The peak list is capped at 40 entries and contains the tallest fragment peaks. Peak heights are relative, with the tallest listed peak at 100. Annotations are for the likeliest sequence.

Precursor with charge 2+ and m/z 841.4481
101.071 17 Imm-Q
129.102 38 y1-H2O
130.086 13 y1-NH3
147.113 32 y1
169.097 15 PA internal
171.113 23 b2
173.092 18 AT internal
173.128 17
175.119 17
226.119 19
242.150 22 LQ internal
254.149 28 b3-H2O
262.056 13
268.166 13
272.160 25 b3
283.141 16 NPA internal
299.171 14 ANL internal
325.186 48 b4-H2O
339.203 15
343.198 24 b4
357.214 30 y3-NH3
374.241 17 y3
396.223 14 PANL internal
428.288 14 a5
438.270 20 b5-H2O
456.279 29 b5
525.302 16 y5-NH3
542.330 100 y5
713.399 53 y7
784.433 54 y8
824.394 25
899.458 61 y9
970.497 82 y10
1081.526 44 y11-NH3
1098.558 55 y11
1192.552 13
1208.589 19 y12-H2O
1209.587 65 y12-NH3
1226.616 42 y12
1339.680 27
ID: VATALQQADAGNPANLK - 99%
Matched intensity: 87%; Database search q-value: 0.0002

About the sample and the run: Protease for the digest: trypsin. Fragment m/z values are singly charged equivalents where a charge could be assigned, and as recorded otherwise.